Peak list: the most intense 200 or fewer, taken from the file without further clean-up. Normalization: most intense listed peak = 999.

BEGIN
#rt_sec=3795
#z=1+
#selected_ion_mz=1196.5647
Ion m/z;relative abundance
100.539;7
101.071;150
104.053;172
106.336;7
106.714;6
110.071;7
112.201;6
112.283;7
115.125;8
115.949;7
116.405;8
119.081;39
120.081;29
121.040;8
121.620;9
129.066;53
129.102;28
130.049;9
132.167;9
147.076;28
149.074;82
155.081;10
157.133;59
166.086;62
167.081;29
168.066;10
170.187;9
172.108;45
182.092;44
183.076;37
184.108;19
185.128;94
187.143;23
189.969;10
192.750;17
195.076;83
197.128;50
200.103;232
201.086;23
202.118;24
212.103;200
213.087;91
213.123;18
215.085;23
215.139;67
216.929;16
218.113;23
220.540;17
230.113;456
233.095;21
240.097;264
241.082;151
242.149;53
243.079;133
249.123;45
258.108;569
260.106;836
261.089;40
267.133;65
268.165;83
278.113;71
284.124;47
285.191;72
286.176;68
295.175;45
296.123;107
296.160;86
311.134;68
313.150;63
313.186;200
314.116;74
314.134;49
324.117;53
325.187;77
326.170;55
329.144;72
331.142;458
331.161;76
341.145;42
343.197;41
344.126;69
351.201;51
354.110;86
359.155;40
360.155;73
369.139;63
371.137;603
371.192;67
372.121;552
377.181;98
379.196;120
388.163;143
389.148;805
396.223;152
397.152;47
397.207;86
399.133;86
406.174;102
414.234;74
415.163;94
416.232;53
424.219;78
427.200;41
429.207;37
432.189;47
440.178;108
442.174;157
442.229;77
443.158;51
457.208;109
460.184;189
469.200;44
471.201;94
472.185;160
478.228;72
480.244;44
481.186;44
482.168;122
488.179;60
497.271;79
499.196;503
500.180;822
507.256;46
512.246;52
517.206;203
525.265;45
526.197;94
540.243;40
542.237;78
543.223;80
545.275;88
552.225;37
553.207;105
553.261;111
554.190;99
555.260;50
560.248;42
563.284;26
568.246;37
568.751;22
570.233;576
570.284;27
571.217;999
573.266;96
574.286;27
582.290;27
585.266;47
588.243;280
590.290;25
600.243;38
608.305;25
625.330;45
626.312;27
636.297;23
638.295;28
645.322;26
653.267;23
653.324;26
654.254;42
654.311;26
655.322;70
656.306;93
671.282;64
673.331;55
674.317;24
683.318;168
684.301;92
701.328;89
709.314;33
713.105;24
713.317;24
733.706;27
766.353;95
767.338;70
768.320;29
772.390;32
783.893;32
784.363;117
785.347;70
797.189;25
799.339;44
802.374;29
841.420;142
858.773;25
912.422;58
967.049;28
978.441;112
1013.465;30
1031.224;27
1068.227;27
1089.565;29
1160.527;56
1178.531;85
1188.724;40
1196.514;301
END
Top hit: QEMQALTQTF - 0.99
PTMs: none; Calculated mass: 1195.5543 Da; Mass error: +2.6 ppm; Explained intensity: 35%; Bond coverage: 8 of 9; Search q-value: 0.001; From protein: Fasciculation and elongation protein zeta-1 (FEZ1, Q99689); Location: 206-215; Neutral mass: 1195.557 Da; Residues the ladder does not order: Q1-E2
Ion assignments:
101.071,a1
104.053,immonium M
120.081,immonium F
166.086,y1
230.113,a2
249.123,y2-H2O
258.108,b2
267.133,y2
268.165,internal ALT-H2O
286.176,internal ALT
313.150,internal TQT-H2O
313.186,internal QAL
325.187,internal LTQ-H2O
331.142,internal MQA
331.161,internal TQT
343.197,internal LTQ
377.181,y3-H2O
389.148,b3
414.234,internal QALT
460.184,internal EMQA
478.228,y4-H2O
517.206,b4
560.248,a5
570.233,b5-H2O
571.217,b5-NH3
588.243,b5
673.331,a6
683.318,b6-H2O
684.301,b6-NH3
701.328,b6
784.363,b7-H2O
785.347,b7-NH3
802.374,b7
912.422,b8-H2O
1013.465,b9-H2O

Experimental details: The sample analysed here came from Homo sapiens. The study asks whether proteasome-catalyzed peptide cis-splicing generates HLA class I-bound HIV-1 epitopes on infected cells. HLA-I peptides were immunoprecipitated from HIV-1-infected and uninfected human cell lines (C8166 T cells and CD4.221 single HLA allele transfectants) and sequenced de novo by LC-MS/MS to find spliced viral peptides. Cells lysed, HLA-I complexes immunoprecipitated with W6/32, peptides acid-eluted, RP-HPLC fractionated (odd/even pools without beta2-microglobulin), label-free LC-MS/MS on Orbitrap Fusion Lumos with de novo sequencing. Conditions of this sample: strain: C8166; material: T cell line cells; treatment: uninfected; extract: HLA class I-bound peptides (W6/32 immunoprecipitation). The peptides were measured without protease digestion. The mass spectrometer used for acquisition was Orbitrap Fusion Lumos.